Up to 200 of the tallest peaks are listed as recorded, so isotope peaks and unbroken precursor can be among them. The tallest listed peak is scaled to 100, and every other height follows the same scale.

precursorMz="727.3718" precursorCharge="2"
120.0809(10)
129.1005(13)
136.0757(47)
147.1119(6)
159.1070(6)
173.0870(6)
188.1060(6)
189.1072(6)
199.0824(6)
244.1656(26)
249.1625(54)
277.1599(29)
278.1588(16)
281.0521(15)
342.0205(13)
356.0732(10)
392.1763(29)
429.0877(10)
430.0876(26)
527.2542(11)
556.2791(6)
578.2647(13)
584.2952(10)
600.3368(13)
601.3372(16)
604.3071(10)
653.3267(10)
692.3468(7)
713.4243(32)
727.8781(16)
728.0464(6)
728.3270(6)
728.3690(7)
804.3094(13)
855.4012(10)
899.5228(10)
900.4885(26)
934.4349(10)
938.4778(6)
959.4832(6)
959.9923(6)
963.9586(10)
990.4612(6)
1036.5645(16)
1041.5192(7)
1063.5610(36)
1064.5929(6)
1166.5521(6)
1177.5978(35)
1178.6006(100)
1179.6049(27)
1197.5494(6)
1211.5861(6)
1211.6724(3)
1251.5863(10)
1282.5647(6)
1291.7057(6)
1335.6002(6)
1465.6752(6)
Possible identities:
1. YLDYWLNELPK (0.99)
Elemental formula: C71H100N14O19 | Error: +0.1 ppm
Annotated peaks: 136.08 imm Y, 147.11 y1, 244.17 y2, 249.16 a2, 277.16 b2, 392.18 b3, 578.26 int. LDYW, 600.34 y5, 713.42 y6, 1177.60 y9

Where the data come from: Sample details: organism: Schwanniomyces etchellsii; strain: CECT 11406; material: yeast cells. Protease used: trypsin. MS/MS acquired on TripleTOF 6600+.